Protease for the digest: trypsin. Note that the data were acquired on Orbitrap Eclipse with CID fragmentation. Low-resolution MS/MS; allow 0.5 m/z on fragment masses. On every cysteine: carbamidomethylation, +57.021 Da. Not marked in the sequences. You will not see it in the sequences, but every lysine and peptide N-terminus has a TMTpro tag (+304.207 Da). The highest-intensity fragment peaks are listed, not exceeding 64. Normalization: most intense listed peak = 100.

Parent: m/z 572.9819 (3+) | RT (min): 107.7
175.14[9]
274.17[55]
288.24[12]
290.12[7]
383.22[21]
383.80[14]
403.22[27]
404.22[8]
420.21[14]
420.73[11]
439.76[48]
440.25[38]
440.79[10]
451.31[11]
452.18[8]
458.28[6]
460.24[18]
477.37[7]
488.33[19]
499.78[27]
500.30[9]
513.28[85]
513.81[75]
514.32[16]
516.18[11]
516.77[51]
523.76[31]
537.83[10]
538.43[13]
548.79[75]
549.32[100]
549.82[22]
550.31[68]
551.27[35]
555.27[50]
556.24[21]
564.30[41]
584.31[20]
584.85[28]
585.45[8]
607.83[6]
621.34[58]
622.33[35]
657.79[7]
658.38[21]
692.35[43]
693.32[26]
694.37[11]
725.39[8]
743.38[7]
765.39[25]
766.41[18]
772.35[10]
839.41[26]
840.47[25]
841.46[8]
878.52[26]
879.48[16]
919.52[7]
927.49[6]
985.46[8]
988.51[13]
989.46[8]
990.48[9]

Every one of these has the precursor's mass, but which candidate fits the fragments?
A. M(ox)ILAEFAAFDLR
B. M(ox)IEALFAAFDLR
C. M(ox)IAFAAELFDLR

B, M(ox)IEALFAAFDLR. Series b and y, matched ions: 10 for A, 12 for B and 5 for C.

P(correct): 99%
Ions assigned:
* 175.14 = y1+
* 288.24 = y2+
* 403.22 = y3+
* 404.22 = y3+ isotope
* 420.21 = y7++
* 513.28 = b6++
* 548.79 = b7++
* 550.31 = y4+
* 584.31 = b8++
* 621.34 = y5+
* 657.79 = b9++
* 692.35 = y6+
* 693.32 = y6+ isotope
* 765.39 = b4+
* 839.41 = y7+
* 878.52 = b5+
* 879.48 = b5+ isotope